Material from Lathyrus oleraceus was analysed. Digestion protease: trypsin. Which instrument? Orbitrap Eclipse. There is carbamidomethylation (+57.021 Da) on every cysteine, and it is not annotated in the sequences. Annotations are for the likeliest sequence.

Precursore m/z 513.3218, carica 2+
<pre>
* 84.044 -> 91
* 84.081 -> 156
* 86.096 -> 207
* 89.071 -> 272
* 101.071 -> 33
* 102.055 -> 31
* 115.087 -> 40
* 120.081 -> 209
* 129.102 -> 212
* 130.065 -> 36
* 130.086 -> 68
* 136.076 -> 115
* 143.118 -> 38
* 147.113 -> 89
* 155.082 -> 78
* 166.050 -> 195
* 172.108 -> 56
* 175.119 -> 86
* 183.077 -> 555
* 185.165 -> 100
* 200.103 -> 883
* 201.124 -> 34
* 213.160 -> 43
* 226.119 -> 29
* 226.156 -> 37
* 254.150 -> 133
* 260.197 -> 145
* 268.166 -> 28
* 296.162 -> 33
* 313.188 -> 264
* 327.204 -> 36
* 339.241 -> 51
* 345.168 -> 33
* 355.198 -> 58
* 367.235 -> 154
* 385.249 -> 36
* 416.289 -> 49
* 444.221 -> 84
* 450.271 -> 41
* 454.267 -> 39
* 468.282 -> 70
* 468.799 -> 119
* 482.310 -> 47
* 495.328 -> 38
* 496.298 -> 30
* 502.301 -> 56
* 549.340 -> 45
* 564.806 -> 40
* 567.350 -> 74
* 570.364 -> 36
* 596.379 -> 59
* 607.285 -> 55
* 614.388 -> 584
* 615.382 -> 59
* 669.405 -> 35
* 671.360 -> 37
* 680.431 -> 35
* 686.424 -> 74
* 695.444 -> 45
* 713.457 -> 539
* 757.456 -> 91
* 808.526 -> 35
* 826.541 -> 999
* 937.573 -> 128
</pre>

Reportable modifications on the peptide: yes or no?
None to report.

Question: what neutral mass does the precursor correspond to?
By the relation M = (m/z − 1.00728) × 2, M is 1024.629 Da.

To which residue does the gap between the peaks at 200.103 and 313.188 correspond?
Subtraction gives 113.085, which matches the residue mass of leucine or isoleucine (L/I) (113.084).

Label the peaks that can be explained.
imm(Q-NH3) = 84.044, imm(K-NH3) = 84.081, imm(L/I) = 86.096, imm(Q) = 101.071, y1-H2O = 129.102, y1-NH3 = 130.086, y1 = 147.113, internal PG = 155.082, a2 = 172.108, b2-NH3 = 183.077, internal LV-CO = 185.165, b2 = 200.103, internal VT = 201.124, internal LV = 213.160, internal PGV = 254.150, y2 = 260.197, b3-NH3 = 296.162, b3 = 313.188, internal VTPG = 355.198, internal PGVL = 367.235, y4 = 416.289, y9-H2O²⁺ = 468.799, y6-H2O = 596.379, y6 = 614.388, y7-H2O = 695.444, y7 = 713.457, y8-H2O = 808.526, y8 = 826.541, y9-NH3 = 937.573

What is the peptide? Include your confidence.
{"AQLVTPGVLK": "99%"}

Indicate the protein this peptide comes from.
Large ribosomal subunit protein bL9c (RPL9, P11894, Pisum sativum), residues 82 to 91 (shared; other genes: 1).

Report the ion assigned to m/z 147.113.
m/z 147.113 is labelled y1, which refers to the last residue (K), charge 1+.

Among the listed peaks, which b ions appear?
b2 and b3.